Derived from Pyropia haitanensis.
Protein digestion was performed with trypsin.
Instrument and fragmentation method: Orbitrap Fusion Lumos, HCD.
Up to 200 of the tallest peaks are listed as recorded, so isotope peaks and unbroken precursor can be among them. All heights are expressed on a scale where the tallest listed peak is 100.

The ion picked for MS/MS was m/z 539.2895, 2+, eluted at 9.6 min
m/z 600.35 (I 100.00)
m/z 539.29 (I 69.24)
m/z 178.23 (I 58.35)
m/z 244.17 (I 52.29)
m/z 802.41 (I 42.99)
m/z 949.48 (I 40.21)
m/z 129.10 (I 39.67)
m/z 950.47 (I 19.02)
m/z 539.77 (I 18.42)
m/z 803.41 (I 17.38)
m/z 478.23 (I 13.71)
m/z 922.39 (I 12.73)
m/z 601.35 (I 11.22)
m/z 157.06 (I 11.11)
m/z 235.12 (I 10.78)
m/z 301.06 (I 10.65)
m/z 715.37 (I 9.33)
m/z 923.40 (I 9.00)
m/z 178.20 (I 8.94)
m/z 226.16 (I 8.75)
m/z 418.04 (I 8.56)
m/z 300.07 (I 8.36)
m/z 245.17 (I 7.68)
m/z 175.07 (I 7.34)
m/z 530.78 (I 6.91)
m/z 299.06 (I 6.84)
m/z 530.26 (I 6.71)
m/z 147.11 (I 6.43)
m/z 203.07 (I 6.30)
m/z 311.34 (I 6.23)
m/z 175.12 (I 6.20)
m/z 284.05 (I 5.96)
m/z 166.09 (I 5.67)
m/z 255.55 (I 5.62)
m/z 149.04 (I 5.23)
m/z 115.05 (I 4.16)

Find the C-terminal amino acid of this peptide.
Arginine, written R.

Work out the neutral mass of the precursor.
The neutral mass is 1076.564 Da, from (m/z − 1.00728) × 2.

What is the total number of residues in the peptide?
Length: 9 residues.

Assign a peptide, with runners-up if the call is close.
1. KFSDPTVQR	very high

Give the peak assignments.
y1	175.12
y5	600.35
y6	715.37
y7	802.41
y8	949.48
b4	478.23
precursor-NH3^2	530.78
precursor^2	539.29
internal-SD-CO	175.07
internal-SD	203.07
y5 iso1	601.35
y7 iso1	803.41

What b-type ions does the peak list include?
b4.

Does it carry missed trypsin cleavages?
The missed-cleavage count is 1, with no cut after K1.

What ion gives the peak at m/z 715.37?
The peak at m/z 715.37 is assigned to y6, which represents the last 6 residues (DPTVQR), charge 1+.